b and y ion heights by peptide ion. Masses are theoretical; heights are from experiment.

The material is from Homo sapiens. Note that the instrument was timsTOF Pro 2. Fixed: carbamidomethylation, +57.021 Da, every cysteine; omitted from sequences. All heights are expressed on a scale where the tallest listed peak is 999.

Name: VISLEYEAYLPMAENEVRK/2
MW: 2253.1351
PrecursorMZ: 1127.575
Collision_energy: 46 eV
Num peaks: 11
413.28 999 b4
705.38 393 b6
834.42 662 b7
845.45 977 y7
905.46 573 b8
1068.52 752 b9
1073.54 842 y9
1181.61 606 b10
1186.62 314 y10
1349.69 685 y11
1409.70 831 b12

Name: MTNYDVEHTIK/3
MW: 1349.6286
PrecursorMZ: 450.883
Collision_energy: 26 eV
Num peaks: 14
233.10 361 b2
249.66 620 y4 2+
361.24 289 y3
363.71 325 y6 2+
421.22 115 y7 2+
498.30 252 y4
502.76 999 y8 2+
546.23 361 b9 2+
559.78 353 y9 2+
610.30 501 y10 2+
627.35 400 y5
726.41 289 y6
841.44 642 y7
1004.50 465 y8

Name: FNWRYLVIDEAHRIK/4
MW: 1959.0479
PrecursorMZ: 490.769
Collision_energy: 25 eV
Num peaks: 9
448.20 85 b3
491.28 358 y8 2+
540.81 999 y9 2+
553.36 575 y4
624.39 726 y5
767.36 565 b5
868.46 462 y7
880.45 641 b6
981.55 264 y8

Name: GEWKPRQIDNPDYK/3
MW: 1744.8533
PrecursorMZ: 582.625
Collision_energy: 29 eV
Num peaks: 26
310.18 754 y2
373.15 201 b3
425.20 158 y3
441.73 133 b7 2+
498.27 156 b8 2+
522.26 201 y4
555.79 192 b9 2+
574.79 40 y9 2+
598.30 92 b5
612.81 264 b10 2+
623.31 779 y10 2+
636.30 106 y5
687.36 658 y11 2+
718.85 999 b12 2+
751.33 44 y6
754.40 14 b6
780.40 850 y12 2+
800.38 199 b13 2+
864.41 160 y7
882.46 87 b7
992.47 120 y8
995.54 36 b8
1110.57 89 b9
1224.61 33 b10
1245.62 59 y10
1321.66 69 b11

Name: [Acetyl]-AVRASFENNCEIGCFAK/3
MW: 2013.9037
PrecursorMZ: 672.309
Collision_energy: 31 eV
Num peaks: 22
348.18 416 y6 2+
365.22 253 y3
369.22 549 b3
440.26 480 b4
516.25 935 b9 2+
525.25 201 y4
527.29 283 b5
549.74 596 y9 2+
582.27 720 y5
596.26 480 b10 2+
606.76 287 y10 2+
674.36 999 b6
695.35 536 y6
803.40 407 b7
824.40 489 y7
901.90 424 y15 2+
917.45 279 b8
934.91 321 b16 2+
984.43 416 y8
1031.49 317 b9
1098.47 219 y9
1320.56 364 b11